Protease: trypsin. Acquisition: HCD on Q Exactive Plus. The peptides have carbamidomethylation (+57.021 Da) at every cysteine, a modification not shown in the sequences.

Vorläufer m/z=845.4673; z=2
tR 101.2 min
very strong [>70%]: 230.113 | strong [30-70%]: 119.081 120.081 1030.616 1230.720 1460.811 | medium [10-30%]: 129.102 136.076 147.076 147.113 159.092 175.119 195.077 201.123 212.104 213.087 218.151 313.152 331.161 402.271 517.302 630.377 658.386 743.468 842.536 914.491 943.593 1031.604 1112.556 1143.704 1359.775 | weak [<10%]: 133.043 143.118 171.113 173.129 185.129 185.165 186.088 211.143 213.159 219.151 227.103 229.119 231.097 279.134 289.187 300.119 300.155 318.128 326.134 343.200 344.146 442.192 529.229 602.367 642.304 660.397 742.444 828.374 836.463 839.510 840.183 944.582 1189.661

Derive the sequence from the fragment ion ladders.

Neutral precursor mass: 1688.920 Da, from m/z 845.4673 at charge 2+.

y series read C-terminus first; origin at water plus a proton (19.018):
y1 147.113: +128.095 = K
y2 218.151: +71.038 = A
y3 289.187: +71.036 = A
y4 402.271: +113.084 = L/I
y5 517.302: +115.031 = D
y6 630.377: +113.075 = L/I
y7 743.468: +113.091 = L/I
y8 842.536: +99.068 = V
y9 943.593: +101.057 = T
y10 1030.616: +87.023 = S
y11 1143.704: +113.088 = L/I
y12 1230.720: +87.016 = S
y13 1359.775: +129.055 = E
y14 1460.811: +101.036 = T
Gap between the last y ion and the whole peptide (MH+): 229.12 = a gap that fits Q + T (order open)

Reading the b ions from the N-terminus, with a proton (1.007) as the start:
b2 230.113: +229.106 = a gap that fits Q + T (order open)
b3 331.161: +101.048 = T

Result: <gap 229.106>TESLSTVLLDLAAK, incomplete where a mass is shown. L stands for leucine or isoleucine, which have the same mass.

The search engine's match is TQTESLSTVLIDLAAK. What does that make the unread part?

- TQ: calculated 229.106, observed 229.106
Its calculated mass is 1688.920 Da, and the precursor gives 1688.920.

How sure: 0.99
Fragment ions: y1-H2O (129.102); y1 (147.113); internal LA (185.129); internal VL-CO (185.165); y2-NH3 (201.123); b2-H2O (212.104); b2-NH3 (213.087); internal VL (213.159); y2 (218.151); internal ID (229.119); b2 (230.113); internal TE (231.097); y3 (289.187); internal TES-H2O (300.119); internal DLA (300.155); b3-H2O (313.152); internal TES (318.128); b3 (331.161); y4 (402.271); b4-H2O (442.192); y5 (517.302); b5-H2O (529.229); y6 (630.377); b6-H2O (642.304); y7 (743.468); p-H2O++ (836.463); y8 (842.536); y9 (943.593); y10 (1030.616); y11 (1143.704); y12 (1230.720); y13 (1359.775); y14 (1460.811)